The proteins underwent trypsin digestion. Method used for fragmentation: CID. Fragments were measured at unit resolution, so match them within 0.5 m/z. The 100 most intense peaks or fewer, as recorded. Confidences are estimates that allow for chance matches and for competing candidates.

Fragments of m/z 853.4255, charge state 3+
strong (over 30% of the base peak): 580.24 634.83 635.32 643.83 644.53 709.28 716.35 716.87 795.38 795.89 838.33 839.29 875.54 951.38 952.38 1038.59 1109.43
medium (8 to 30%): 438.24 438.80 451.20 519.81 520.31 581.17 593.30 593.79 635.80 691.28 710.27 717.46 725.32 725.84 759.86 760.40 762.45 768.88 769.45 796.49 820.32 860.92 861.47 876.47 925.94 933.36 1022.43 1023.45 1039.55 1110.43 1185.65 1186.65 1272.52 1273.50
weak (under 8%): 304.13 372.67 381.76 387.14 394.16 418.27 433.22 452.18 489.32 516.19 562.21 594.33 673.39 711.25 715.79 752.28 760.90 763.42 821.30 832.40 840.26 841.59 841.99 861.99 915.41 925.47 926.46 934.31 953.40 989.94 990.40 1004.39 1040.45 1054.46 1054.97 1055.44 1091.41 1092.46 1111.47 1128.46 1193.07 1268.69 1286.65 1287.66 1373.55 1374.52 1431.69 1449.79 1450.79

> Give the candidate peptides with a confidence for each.
(tmtpro)-LATTALYFTYSALEEEM(ox)ER (prob. 99%)

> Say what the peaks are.
b10-H2O++ = 716.35 | y6 = 838.33 | y5 = 709.28 | y7 = 951.38 | b9-H2O++ = 634.83 | b6 = 875.54 | b9++ = 643.83 | b12-H2O++ = 795.38 | y7 13C = 952.38 | y4 = 580.24 | y6 13C = 839.29 | y9 = 1109.43 | b7 = 1038.59 | b7++ = 519.81 | y8 = 1022.43 | y3 = 451.20 | b13++ = 861.47 | y5 13C = 710.27 | b11-H2O++ = 759.86 | y9 13C = 1110.43 | b8++ = 593.30 | b8 = 1185.65 | b7 13C = 1039.55 | b5 = 762.45 | b6 13C = 876.47 | y8 13C = 1023.45 | b8 13C = 1186.65 | y6-H2O = 820.32 | b6++ = 438.24 | b11++ = 768.88 | y5-H2O or b4 = 691.28 | y4 13C = 581.17 | b10++ = 725.84 | y10 = 1272.52 | y7-H2O = 933.36 | y3 13C = 452.18 | y9-H2O = 1091.41 | y2 = 304.13 | b9 = 1286.65 | y8-H2O = 1004.39 | b9-H2O = 1268.69 | b10 = 1449.79 | b9 13C = 1287.66 | b10 13C = 1450.79 | b5 13C = 763.42 | y11 = 1373.55 | y4-H2O = 562.21 | y11 13C = 1374.52 | b4-H2O = 673.39 | y3-H2O = 433.22 | b1 = 418.27 | b2 = 489.32 | y7-H2O 13C = 934.31

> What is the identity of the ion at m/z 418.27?
m/z: 418.27 | Ion: b1 | Description: the first residue (L), charge 1+

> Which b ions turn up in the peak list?
b1, b2, b5, b6, b7, b8, b9, b10, b11 and b13.

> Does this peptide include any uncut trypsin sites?
No, none.

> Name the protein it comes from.
Heme oxygenase 2 (HMOX2, P30519), residues 69 to 87.